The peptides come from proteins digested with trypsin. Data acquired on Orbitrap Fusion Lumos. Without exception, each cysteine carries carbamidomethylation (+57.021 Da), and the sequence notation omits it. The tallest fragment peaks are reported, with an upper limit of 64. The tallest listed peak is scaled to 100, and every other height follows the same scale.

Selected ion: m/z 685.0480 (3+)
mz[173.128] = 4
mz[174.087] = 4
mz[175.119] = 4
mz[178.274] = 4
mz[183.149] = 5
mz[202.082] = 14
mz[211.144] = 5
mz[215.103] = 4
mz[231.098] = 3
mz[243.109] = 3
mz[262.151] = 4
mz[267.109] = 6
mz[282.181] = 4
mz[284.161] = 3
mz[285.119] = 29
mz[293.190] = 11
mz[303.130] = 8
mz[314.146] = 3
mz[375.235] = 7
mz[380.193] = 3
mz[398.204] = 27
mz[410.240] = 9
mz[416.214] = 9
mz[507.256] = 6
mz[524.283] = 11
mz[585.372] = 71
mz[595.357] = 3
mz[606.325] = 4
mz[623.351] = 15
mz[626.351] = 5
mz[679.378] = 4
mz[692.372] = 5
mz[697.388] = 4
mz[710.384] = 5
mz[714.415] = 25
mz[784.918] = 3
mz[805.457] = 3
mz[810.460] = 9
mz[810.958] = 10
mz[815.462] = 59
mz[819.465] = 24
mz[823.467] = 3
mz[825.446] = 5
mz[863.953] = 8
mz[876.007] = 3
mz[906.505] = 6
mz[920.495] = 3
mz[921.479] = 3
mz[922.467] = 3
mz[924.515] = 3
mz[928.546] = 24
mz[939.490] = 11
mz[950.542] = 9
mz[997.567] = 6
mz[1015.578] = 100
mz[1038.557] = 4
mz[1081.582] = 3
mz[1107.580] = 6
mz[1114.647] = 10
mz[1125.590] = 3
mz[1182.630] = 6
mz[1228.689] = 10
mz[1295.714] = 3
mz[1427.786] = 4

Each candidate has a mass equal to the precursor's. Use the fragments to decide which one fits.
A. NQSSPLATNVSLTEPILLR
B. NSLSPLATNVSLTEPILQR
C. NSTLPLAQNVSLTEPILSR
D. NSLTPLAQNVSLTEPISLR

Best fit: C

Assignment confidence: secure, 99%
Annotation: 174.087 is a2 | 175.119 is y1 | 183.149 is internal-LP-CO | 202.082 is b2 | 211.144 is internal-LP | 231.098 is internal-TE | 243.109 is internal-QN | 262.151 is y2 | 282.181 is internal-PLA | 285.119 is b3-H2O | 293.190 is y5(2+) | 303.130 is b3 | 314.146 is internal-AQN | 375.235 is y3 | 398.204 is b4-H2O | 410.240 is internal-PLAQ | 416.214 is b4 | 524.283 is internal-PLAQN | 585.372 is y5 | 623.351 is internal-PLAQNV | 626.351 is b6 | 679.378 is precursor-NH3(3+) | 697.388 is b7 | 714.415 is y6 | 810.460 is y15-H2O(2+) | 810.958 is y15-NH3(2+) | 815.462 is y7 | 819.465 is y15(2+) | 825.446 is b8 | 876.007 is y16(2+) | 921.479 is b9-H2O | 922.467 is b9-NH3 | 928.546 is y8 | 939.490 is b9 | 997.567 is y9-H2O | 1015.578 is y9 | 1038.557 is b10 | 1107.580 is b11-H2O | 1114.647 is y10 | 1125.590 is b11 | 1228.689 is y11 | 1427.786 is y13